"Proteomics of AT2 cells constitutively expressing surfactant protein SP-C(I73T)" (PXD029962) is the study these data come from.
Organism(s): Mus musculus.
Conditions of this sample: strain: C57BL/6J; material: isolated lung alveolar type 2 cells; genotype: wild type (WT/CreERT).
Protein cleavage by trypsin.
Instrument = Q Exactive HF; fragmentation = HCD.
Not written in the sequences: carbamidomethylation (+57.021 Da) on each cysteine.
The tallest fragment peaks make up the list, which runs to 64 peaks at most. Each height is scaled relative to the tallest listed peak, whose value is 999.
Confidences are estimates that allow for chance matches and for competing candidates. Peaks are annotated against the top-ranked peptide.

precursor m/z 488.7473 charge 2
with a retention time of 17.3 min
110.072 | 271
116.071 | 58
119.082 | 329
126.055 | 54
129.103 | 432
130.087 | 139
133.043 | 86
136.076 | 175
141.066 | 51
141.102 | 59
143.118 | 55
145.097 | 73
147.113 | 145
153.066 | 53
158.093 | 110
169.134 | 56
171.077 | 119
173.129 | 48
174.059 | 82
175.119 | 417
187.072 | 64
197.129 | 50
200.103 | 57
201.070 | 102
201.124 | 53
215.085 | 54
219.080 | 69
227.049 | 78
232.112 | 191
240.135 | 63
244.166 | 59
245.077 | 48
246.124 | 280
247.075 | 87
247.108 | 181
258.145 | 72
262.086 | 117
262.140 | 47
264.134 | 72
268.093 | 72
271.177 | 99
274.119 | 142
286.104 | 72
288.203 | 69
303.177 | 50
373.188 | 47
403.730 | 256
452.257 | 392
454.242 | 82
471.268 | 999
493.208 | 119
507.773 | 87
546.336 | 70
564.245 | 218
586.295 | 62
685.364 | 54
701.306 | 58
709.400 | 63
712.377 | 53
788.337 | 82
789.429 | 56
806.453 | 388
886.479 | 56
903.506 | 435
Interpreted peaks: 471.27 = y4; 175.12 = y1; 136.08 = imm. Y; 274.12 = b2-H2O; 158.09 = y1-NH3; 454.24 = y4-NH3; 264.13 = a2; 586.30 = y5; 685.36 = y6; 303.18 = y2; 373.19 = b3-H2O
Putative IDs:
- QYVDPAQR - confident
Modified residues: none | Molecular formula: C42H65N13O14 | Intensity explained: 26% | Source protein: Methyltransferase-like 26 (Mettl26, Q9DCS2) | Organism: Mus musculus